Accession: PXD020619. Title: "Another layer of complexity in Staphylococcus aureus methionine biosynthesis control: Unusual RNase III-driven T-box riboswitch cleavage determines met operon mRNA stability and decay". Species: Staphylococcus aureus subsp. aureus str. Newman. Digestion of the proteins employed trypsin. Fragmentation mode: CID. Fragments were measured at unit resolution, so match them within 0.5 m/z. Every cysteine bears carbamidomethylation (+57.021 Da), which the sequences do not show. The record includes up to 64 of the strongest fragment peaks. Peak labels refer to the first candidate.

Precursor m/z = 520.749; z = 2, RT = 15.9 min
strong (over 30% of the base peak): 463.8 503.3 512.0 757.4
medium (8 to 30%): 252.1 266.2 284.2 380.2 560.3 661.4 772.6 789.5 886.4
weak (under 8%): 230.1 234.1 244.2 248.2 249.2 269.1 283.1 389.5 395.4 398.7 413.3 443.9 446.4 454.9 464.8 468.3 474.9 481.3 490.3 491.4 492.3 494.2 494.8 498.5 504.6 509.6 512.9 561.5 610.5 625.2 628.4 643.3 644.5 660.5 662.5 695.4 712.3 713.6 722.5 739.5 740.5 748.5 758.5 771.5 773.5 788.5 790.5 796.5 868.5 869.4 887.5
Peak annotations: 284.2 (y2 +EK[Label:13C(6)15N(2)]) | 413.3 (y3 +E) | 560.3 (y4 +F) | 661.4 (y5 +T) | 789.5 (y6 +Q) | 463.8 (y7²⁺ +H) | 492.3 (y8²⁺ +G) | 252.1 (b3 +GGH) | 380.2 (b4 +Q) | 481.3 (b5 +T) | 628.4 (b6 +F) | 757.4 (b7 +E) | 886.4 (b8 +E) | 266.2 (y2-H2O) | 771.5 (y6-H2O) | 234.1 (b3-H2O) | 868.5 (b8-H2O) | 512.0 (p-H2O²⁺) | 561.5 (y4 M+1) | 662.5 (y5 M+1) | 758.5 (b7 M+1) | 790.5 (y6 M+1) | 887.5 (b8 M+1)
Shortlist:
1. GGHQTFEEK[Label:13C(6)15N(2)], 0.99
PTMs: a heavy SILAC label on K9
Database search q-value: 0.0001
Neutral mass: 1039.483 Da